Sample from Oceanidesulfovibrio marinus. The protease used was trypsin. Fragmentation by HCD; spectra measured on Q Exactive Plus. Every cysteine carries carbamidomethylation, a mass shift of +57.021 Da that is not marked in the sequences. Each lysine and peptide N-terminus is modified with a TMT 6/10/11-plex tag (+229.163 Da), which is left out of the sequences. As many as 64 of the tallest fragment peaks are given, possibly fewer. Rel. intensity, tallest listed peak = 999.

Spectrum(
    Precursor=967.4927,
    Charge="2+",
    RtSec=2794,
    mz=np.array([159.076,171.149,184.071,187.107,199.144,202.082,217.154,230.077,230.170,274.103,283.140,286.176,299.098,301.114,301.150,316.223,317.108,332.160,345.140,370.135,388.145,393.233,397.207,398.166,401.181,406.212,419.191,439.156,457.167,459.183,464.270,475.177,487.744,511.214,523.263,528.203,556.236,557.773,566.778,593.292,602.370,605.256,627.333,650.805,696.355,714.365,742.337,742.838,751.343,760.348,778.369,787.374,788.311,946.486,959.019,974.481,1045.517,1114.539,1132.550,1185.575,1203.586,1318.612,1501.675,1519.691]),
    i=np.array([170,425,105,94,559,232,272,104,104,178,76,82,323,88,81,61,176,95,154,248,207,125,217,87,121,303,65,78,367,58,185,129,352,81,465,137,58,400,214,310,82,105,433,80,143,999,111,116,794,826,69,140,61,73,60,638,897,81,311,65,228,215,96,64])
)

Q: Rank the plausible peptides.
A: YAYSPYASADNSVVVV [very high]

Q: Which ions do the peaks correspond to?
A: y2-H2O = 199.144, y2 = 217.154, whole tag = 230.170, internal-SAD = 274.103, internal-NSV-H2O = 283.140, internal-SVV = 286.176, internal-DNS-H2O = 299.098, internal-ADN = 301.114, internal-NSV = 301.150, y3 = 316.223, internal-DNS = 317.108, internal-PYA = 332.160, internal-ASAD = 345.140, internal-SADN = 388.145, b1 = 393.233, internal-AYSP = 419.191, b2 = 464.270, internal-PYASAD = 605.256, b3 = 627.333, b4-H2O = 696.355, b4 = 714.365, a6 = 946.486, b6 = 974.481, b7 = 1045.517, b8-H2O = 1114.539, b8 = 1132.550, b9-H2O = 1185.575, b9 = 1203.586, b10 = 1318.612, b12-H2O = 1501.675, b12 = 1519.691

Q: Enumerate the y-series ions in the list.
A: y2 and y3.